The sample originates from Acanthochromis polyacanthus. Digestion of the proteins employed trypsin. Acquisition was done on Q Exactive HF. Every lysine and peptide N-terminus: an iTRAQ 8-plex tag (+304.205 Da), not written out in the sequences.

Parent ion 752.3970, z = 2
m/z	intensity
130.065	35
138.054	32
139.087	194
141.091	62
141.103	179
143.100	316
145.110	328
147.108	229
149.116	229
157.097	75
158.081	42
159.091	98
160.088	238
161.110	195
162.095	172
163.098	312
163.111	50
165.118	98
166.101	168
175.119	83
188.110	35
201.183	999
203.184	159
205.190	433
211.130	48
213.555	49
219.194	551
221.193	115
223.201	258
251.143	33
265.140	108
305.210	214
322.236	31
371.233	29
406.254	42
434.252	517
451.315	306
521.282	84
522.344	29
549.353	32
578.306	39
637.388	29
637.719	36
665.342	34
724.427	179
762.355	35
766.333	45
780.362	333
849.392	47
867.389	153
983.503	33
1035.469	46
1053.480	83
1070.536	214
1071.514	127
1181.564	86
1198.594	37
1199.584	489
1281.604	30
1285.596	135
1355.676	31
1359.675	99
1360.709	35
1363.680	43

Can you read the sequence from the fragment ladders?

With m/z 752.3970 and charge 2+, the precursor has a neutral mass of 1502.779 Da.

Here is the y series, read from the C-terminus and starting from water plus a proton (19.018):
y1 451.315: +432.297 = K(+304.21)
y2 637.388: +186.073 = W
y3 724.427: +87.039 = S
y 983.503: +259.076 = residues left unassigned
y 1070.536: +87.033 = S
How far from the last y ion to MH+? 433.25 = E with the terminal +304.21

The b ladder begins at 1.007 (a proton) and is read from the N-terminus:
b1 434.252: +433.245 = E with the terminal +304.21
b2 521.282: +87.030 = S
b3 578.306: +57.024 = G
b4 665.342: +87.036 = S
b5 780.362: +115.020 = D
b6 867.389: +87.027 = S
b7 1053.480: +186.091 = W
MH+ - H2O - last b ion: 432.30 = K(+304.21)

Sequence matched: ESGSDSWK (theoretical mass 1502.783 Da).

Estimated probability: 99%
Peak annotations:
imm(W): 159.09
whole tag: 305.21
a1: 406.25
b1: 434.25
y1: 451.32
b2: 521.28
b3: 578.31
y2: 637.39
b4: 665.34
y3: 724.43
b5-H2O: 762.36
b5: 780.36
b6-H2O: 849.39
b6: 867.39
y6: 983.50
b7-H2O: 1035.47
b7: 1053.48
y7: 1070.54